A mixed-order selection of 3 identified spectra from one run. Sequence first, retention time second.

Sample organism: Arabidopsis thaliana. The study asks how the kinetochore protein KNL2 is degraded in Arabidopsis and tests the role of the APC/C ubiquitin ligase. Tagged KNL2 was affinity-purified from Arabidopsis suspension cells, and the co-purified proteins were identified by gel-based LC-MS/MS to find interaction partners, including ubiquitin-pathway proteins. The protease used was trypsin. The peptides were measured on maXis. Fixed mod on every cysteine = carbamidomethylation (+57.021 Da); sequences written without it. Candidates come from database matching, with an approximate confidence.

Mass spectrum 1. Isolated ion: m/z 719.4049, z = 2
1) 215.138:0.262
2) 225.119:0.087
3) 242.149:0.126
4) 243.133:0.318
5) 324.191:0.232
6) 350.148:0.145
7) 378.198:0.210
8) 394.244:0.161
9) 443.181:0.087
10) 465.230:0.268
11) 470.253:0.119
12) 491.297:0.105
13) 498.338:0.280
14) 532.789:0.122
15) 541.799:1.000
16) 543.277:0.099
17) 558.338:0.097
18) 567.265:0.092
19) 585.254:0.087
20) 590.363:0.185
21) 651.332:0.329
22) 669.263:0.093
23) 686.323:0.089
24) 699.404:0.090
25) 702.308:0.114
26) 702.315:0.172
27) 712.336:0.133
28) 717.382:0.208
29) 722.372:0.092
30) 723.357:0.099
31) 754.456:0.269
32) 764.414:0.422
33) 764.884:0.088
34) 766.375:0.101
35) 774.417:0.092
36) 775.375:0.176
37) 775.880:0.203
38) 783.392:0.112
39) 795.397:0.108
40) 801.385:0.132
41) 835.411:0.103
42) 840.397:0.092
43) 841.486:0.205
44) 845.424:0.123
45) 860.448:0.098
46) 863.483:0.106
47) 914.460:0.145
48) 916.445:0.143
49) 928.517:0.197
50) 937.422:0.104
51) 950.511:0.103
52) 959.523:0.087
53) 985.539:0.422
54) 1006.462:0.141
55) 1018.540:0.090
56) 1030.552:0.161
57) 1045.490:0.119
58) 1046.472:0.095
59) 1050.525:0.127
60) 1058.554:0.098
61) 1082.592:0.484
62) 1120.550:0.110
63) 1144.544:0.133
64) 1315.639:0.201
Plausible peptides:
  ELLPGSSGQAPIIR (99%)
Assigned peaks: 498.338 (y4) | 754.456 (y7) | 841.486 (y8) | 928.517 (y9) | 985.539 (y10) | 1082.592 (y11) | 541.799 (y11++) | 243.133 (b2) | 532.789 (y11-H2O++) | 215.138 (a2)
tR = 42.0 min

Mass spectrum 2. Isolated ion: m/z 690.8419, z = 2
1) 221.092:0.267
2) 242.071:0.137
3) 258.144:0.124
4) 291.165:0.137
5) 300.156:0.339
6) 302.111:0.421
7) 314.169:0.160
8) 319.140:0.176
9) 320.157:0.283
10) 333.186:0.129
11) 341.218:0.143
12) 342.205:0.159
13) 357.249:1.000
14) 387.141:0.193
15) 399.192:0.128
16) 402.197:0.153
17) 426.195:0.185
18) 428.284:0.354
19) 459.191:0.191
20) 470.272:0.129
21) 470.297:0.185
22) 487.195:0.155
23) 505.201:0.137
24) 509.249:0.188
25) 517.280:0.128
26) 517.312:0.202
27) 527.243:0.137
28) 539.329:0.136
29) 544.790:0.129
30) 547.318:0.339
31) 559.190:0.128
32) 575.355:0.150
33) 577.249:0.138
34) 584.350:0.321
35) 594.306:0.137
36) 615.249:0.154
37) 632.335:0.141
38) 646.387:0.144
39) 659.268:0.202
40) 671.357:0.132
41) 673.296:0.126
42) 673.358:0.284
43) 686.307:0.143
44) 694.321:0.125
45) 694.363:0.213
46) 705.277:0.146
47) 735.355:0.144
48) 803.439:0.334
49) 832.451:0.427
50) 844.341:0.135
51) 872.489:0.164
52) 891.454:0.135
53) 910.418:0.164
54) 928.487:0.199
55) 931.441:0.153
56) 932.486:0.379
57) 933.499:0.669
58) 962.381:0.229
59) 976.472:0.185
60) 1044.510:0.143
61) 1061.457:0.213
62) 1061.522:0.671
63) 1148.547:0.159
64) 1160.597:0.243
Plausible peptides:
  YGVEENNFAPLK (99%)
Assigned peaks: 357.249 (y3) | 428.284 (y4) | 575.355 (y5) | 803.439 (y7) | 932.486 (y8) | 1061.522 (y9) | 1160.597 (y10) | 221.092 (b2) | 320.157 (b3) | 1044.510 (y9-NH3) | 505.201 (int. ENNF)
tR = 39.3 min

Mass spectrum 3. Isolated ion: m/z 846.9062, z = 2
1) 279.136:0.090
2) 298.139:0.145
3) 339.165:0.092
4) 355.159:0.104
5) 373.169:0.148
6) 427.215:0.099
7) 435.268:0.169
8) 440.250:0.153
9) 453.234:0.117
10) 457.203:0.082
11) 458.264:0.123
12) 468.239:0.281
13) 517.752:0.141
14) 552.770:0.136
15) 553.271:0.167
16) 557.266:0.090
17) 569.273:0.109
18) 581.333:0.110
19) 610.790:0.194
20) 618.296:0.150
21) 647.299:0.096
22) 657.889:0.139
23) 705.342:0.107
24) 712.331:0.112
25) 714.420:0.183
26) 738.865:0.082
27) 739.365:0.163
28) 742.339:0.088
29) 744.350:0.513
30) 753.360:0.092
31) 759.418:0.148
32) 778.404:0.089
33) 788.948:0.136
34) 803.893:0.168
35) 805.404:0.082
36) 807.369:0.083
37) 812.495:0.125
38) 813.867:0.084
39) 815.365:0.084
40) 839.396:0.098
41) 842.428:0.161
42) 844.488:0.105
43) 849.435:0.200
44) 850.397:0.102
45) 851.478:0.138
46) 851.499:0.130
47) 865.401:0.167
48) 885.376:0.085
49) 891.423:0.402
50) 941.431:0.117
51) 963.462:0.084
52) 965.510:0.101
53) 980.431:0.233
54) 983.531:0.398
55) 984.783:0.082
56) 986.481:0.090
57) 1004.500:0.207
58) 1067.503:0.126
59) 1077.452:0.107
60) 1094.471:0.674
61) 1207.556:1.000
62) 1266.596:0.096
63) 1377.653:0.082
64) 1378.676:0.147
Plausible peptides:
  ESVGILNDDDEALFR (99%)
Assigned peaks: 435.268 (y3) | 865.401 (y7) | 980.431 (y8) | 1094.471 (y9) | 1207.556 (y10) | 1377.653 (y12) | 738.865 (y13++) | 373.169 (b4) | 1077.452 (y9-NH3) | 298.139 (b3-H2O) | 355.159 (b4-H2O) | 468.239 (b5-H2O) | 581.333 (b6-H2O)
tR = 55.0 min